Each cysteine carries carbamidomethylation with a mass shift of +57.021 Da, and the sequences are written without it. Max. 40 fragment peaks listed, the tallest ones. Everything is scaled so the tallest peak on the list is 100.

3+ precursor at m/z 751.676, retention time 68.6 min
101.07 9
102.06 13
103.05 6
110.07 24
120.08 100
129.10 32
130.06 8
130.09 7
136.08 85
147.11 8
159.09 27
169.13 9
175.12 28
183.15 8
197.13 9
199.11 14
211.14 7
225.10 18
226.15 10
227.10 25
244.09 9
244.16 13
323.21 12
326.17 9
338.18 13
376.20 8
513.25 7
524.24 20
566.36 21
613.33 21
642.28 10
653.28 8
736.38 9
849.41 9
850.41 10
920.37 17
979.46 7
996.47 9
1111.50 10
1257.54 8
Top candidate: SHLPPGFNEYDFVPESFDR
Chance of being right: 99%
Monoisotopic mass: 2252.0174 Da | Share of listed intensity explained: 71% | Backbone bonds with an ion: 11 of 18 | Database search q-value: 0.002 | Precursor neutral mass: 2252.006 Da | Termini: one end was not made by the enzyme
Fragment assignments:
101.07 9 none
102.06 13 imm. E
103.05 6 none
110.07 24 imm. H
120.08 100 imm. F
129.10 32 none
130.06 8 none
130.09 7 none
136.08 85 imm. Y
147.11 8 none
159.09 27 none
169.13 9 internal VP-CO
175.12 28 y1+
183.15 8 internal LP-CO
197.13 9 internal VP
199.11 14 internal PE-CO
211.14 7 internal LP
225.10 18 b2+
226.15 10 none
227.10 25 internal PE
244.09 9 internal NE
244.16 13 none
323.21 12 none
326.17 9 internal VPE
338.18 13 b3+
376.20 8 none
513.25 7 internal PPGFN
524.24 20 y4+
566.36 21 none
613.33 21 none
642.28 10 internal PPGFNE
653.28 8 y5+
736.38 9 b7+
849.41 9 y7+
850.41 10 b8+
920.37 17 none
979.46 7 b9+
996.47 9 y8+
1111.50 10 y9+
1257.54 8 b11+

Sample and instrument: Proteolytic enzyme: trypsin. Note that the data were acquired on Q Exactive with HCD fragmentation.